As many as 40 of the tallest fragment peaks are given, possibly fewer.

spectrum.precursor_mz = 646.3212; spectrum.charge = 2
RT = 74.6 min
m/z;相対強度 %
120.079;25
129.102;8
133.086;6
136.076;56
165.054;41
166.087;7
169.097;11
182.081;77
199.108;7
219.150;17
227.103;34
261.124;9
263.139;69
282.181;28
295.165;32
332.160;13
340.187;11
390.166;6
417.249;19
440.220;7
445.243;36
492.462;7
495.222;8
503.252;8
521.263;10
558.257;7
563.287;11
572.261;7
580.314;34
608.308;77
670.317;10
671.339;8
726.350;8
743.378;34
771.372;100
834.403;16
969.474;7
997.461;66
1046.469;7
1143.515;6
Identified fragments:
182.081,y1
295.165,y2
521.263,y4
261.124,b2
332.160,b3
445.243,b4
608.308,b5
771.372,b6
997.461,b8
503.252,y4-H2O
417.249,a4
580.314,a5
743.378,a6
969.474,a8
169.097,int(PA)
199.108,int(PE-CO)
227.103,int(PE)
282.181,int(PAL)
340.187,int(PEL)
390.166,int(YPE)
440.220,int(LYY)
136.076,imm. Y
Proposed sequence: YPALYYPELY
Reliability: secure
Elemental formula: C66H86N10O17 | Error: +8.2 ppm | Intensity explained: 72% | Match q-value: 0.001 | Precursor neutral mass: 1290.628 Da

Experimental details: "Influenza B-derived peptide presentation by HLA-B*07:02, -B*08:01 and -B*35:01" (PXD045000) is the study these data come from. Material from Homo sapiens was analysed. The sample: strain: C1R.B*35:01; material: B-lymphoblastoid cells; genotype: transfected with HLA-B*35:01; treatment: uninfected; extract: HLA class I peptides immunopurified with W6/32 antibody; fraction: pool 3. No protease was used to prepare these peptides. The mass spectrometer was Q Exactive.